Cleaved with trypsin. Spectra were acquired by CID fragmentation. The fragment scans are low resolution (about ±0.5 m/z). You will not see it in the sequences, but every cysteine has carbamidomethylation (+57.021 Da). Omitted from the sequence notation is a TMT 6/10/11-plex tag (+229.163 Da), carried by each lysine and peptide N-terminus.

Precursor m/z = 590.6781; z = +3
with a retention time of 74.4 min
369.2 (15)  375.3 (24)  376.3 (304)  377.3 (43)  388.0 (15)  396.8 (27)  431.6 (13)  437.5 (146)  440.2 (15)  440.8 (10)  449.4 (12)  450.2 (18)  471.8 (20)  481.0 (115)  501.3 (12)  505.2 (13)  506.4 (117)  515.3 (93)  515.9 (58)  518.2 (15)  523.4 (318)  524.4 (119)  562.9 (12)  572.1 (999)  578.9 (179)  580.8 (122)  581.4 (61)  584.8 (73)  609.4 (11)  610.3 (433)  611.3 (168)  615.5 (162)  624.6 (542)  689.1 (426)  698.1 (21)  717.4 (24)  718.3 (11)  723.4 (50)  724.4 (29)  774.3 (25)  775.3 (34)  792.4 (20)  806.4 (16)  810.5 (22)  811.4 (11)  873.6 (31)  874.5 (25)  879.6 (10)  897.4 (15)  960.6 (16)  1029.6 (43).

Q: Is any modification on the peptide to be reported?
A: No.

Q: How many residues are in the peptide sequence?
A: Residue count: 13.

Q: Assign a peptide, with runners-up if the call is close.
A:
* GYPGLGVSSLSFK: confident, 99%

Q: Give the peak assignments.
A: y1 376.3, y1 iso1 377.3, b7(2+) 437.5, b8-18(2+) 471.8, b8(2+) 481.0, y2-17 506.4, b9-18(2+) 515.3, y2 523.4, b10-18(2+) 572.1, b10(2+) 580.8, parent-18(3+) 584.8, y3 610.3, y3 iso1 611.3, b11-18(2+) 615.5, b11(2+) 624.6, b12-18(2+) 689.1, b12(2+) 698.1, b5 717.4, b5 iso1 718.3, y4 723.4, y4 iso1 724.4, y5 810.5, y5 iso1 811.4, b7 873.6, b9-18 1029.6

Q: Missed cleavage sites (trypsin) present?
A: No missed sites.

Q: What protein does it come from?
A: tRNA (34-2'-O)-methyltransferase regulator WDR6 (Wdr6, Q99ME2, Mus musculus), residues 331 to 343.

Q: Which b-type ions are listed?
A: b5, b7, b8, b10, b11 and b12.

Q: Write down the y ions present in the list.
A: y1, y2, y3, y4 and y5.